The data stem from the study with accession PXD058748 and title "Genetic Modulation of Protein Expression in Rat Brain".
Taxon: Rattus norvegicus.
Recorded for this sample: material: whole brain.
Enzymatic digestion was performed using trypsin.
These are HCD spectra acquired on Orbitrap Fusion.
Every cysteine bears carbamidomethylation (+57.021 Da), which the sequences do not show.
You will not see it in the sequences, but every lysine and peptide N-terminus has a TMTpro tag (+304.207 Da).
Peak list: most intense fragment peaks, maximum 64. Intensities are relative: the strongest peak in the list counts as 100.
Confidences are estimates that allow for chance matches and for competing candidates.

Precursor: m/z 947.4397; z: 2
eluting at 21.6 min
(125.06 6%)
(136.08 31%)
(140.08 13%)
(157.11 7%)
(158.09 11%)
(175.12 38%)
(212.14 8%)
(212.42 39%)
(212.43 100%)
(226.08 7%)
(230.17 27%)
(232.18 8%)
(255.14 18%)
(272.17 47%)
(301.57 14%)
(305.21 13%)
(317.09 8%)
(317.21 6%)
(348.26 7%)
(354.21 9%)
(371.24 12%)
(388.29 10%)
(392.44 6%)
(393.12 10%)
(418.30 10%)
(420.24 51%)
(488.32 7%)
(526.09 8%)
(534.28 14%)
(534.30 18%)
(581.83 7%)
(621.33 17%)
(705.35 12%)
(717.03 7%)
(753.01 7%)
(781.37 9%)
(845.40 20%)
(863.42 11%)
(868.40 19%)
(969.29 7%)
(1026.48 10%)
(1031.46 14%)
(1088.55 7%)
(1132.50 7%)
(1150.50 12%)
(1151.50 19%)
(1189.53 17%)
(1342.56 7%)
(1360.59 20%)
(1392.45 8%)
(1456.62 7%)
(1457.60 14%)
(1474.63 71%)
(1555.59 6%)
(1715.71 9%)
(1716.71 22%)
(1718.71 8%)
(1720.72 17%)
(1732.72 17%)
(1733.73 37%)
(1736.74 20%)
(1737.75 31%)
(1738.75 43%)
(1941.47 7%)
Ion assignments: 175.12 y1 +R, 272.17 y2 +P, 371.24 y3 +V, 534.30 y4 +Y, 621.33 y5 +S, 781.37 y6 +C, 868.40 y7 +S, 1031.46 y8 +Y, 1132.50 y9 +T, 1189.53 y10 +G, 1474.63 y13 +NGN, 420.24 b1 +D, 534.28 b2 +N, 705.35 b4 +GN, 863.42 b6 +GT, 1026.48 b7 +Y, 1360.59 b10 +SCS, 157.11 y1-18, 158.09 y1-17, 255.14 y2-17, 354.21 y3-17, 1456.62 y13-18, 1457.60 y13-17, 845.40 b6-18, 1342.56 b10-18, 136.08 imm(Y), 305.21 tag ion
Candidates, best first:
  DNGNGTYSCSYVPR | confident
Elemental formula: C73[13C]7H121N21[15N]2O28S
Precursor mass error: +0.0 ppm
Share of listed intensity explained: 47%
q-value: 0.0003
Taxon: Rattus norvegicus
Order not shown by the fragments: G3-N4